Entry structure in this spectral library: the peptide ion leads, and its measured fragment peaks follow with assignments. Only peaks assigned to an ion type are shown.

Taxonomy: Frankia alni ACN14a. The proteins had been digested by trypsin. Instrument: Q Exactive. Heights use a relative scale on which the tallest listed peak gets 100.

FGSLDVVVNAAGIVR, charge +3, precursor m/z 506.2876
120.08 53 imm. F
158.09 18 y1-NH3
171.15 8 internal-VV-CO
173.13 6 internal-SL-CO
175.12 49 y1
177.10 6 a2
185.16 9 internal-IV-CO
186.09 10 internal-NA
199.15 10 internal-VV
201.12 12 internal-SL
205.10 12 b2
213.16 6 internal-IV
214.12 22 internal-VN
229.12 8 internal-LD
257.16 14 y2-NH3
274.12 7 b3-H2O
274.19 14 y2
285.16 6 internal-VNA
292.13 10 b3
313.19 6 internal-VVN
373.17 10 internal-GSLD
387.27 8 y3
444.29 100 y4
502.23 20 b5-H2O
515.33 91 y5
520.24 24 b5
586.37 47 y6
591.31 7 a6
601.30 19 b6-H2O
619.31 29 b6
683.39 18 y7-NH3
690.38 7 a7
700.41 100 y7
718.38 24 b7
782.45 17 y8-NH3
799.48 39 y8
Confidence: almost certain